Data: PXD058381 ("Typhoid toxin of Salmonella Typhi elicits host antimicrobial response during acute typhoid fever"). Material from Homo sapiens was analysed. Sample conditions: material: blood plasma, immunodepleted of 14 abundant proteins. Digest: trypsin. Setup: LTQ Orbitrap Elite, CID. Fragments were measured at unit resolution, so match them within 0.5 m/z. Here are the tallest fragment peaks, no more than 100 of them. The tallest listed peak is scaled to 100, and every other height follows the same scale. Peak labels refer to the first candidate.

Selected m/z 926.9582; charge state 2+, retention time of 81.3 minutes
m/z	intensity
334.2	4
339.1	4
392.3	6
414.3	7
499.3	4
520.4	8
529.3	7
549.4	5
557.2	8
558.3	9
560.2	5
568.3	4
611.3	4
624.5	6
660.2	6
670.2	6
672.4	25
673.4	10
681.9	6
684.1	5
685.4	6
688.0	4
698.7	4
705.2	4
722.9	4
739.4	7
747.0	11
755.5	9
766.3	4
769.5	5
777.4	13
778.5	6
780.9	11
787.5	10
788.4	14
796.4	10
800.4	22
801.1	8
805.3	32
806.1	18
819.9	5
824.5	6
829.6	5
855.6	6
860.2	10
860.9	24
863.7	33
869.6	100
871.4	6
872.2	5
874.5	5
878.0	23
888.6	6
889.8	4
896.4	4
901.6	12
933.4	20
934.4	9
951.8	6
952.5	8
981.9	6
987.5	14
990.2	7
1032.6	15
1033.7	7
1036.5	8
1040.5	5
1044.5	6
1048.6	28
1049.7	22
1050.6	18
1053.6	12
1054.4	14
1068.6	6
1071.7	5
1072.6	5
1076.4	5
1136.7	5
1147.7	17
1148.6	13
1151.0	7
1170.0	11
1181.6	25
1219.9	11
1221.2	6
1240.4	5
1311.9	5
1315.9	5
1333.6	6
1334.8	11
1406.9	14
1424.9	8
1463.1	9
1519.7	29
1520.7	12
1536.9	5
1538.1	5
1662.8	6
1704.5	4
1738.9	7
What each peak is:
y2: 334.2
y5: 672.4
y6: 800.4
y7: 901.6
y8: 1048.6
y9: 1147.7
y13++: 780.9
b3: 392.3
b4: 520.4
b7: 805.3
b8: 952.5
b9: 1053.6
b10: 1181.6
b13: 1519.7
b14++: 869.6
y4-NH3: 558.3
b5-NH3: 560.2
b7-H2O: 787.5
b7-NH3: 788.4
b9-NH3: 1036.5
a7: 777.4
y5 isotope: 673.4
b7 isotope: 806.1
y8 isotope: 1049.7
y9 isotope: 1148.6
b13 isotope: 1520.7
Peptide matches: {"YEVQGEVFTKPQLW[+31.9898]P": "strong"}
Molecular formula: C87H125N19O26
Monoisotopic mass: 1851.9043 Da
Mass error: -1.3 ppm
Explained intensity: 45%
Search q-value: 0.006
Order not shown by the fragments: Y1-E2, G5-E6, P11-L13